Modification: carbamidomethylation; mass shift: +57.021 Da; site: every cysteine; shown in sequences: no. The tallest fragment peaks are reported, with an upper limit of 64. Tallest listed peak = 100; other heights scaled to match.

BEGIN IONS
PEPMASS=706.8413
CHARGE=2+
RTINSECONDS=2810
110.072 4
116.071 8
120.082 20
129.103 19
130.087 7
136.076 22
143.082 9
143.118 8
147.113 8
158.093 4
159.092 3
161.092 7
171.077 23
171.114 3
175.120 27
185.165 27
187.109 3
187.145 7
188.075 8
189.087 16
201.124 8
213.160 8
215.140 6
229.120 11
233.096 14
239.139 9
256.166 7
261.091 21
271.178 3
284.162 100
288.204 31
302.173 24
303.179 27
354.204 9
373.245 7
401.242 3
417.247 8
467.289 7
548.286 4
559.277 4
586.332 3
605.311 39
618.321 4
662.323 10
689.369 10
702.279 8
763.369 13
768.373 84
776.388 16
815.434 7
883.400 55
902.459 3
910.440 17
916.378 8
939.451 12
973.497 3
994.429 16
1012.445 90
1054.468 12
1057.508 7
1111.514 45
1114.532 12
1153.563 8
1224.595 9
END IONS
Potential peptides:
1. STLVEDYGMELR (prob. 0.99)
Modifications: none | Chemical formula: C60H97N15O22S | Monoisotopic mass: 1411.6653 Da | Precursor error: +1.9 ppm | Explained intensity: 69% | Organism: Homo sapiens | Residues whose order the peaks leave open: S1-T2
Peak annotations: 136.076 = immonium Y, 158.093 = y1-NH3, 161.092 = a2, 171.077 = b2-H2O, 175.120 = y1, 185.165 = internal-LV-CO, 187.145 = internal-TL-CO, 189.087 = b2, 201.124 = internal-VE-CO, 213.160 = internal-LV, 215.140 = internal-TL, 229.120 = internal-VE, 233.096 = internal-ME-CO, 261.091 = internal-ME, 271.178 = y2-NH3, 284.162 = b3-H2O, 288.204 = y2, 302.173 = b3, 373.245 = a4, 401.242 = b4, 417.247 = y3, 548.286 = y4, 605.311 = y5, 768.373 = y6, 883.400 = y7, 994.429 = y8-H2O, 1012.445 = y8, 1111.514 = y9, 1224.595 = y10

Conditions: The sample analysed here came from Homo sapiens. Fragmentation method: HCD.